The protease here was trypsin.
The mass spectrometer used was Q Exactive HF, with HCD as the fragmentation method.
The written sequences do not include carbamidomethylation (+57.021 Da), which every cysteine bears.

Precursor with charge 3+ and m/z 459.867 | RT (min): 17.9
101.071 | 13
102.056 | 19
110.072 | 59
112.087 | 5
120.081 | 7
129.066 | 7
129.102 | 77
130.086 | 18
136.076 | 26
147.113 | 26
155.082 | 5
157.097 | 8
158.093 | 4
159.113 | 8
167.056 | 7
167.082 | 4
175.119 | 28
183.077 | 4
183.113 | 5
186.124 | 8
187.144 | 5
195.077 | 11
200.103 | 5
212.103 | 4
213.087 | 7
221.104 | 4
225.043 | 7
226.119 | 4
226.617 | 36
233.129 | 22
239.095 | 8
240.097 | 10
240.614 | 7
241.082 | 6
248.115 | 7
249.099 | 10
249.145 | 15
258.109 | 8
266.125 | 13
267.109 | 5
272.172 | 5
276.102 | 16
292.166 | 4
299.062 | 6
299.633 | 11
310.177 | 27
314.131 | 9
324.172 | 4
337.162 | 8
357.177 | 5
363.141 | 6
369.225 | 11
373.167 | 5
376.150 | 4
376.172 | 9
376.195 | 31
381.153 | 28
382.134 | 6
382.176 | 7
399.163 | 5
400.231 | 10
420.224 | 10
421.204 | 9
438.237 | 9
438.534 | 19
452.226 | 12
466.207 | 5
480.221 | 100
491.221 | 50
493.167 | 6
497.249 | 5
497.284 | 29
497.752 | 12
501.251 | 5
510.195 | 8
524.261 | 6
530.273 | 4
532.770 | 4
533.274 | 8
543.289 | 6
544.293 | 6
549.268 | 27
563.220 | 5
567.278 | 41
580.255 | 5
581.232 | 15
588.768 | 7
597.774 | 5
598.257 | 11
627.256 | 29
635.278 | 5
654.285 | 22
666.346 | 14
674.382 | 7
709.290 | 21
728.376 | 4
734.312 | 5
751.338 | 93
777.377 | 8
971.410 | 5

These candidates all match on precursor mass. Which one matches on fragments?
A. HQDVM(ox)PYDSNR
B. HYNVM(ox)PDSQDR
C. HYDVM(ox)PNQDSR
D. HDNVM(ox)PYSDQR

A: HQDVM(ox)PYDSNR. Matched b and y ions stand at 12 for A, 1 for B, 1 for C and 2 for D.

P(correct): 99%
Interpreted peaks: 101.071 [immonium Q] | 110.072 [immonium H] | 112.087 [immonium R-NH3] | 136.076 [immonium Y] | 158.093 [y1-NH3] | 175.119 [y1] | 240.614 [b4 2+] | 248.115 [b2-H2O] | 249.099 [b2-NH3] | 266.125 [b2] | 314.131 [b5 2+] | 363.141 [b3-H2O] | 376.150 [internal PYD] | 376.172 [y6 2+] | 376.195 [y3] | 381.153 [b3] | 438.534 [parent-CH4SO 3+] | 452.226 [a4] | 480.221 [b4] | 491.221 [y4] | 627.256 [b5] | 654.285 [y5] | 734.312 [y6-NH3] | 751.338 [y6]
Apparently also in the isolation window: AQHEDQVEQYK (3+), giving 147.113 [y1] | 200.103 [b2] | 310.177 [y2] | 337.162 [b3] | 438.237 [y3] | 466.207 [b4] | 567.278 [y4] | 581.232 [b5] | 666.346 [y5] | 709.290 [b6]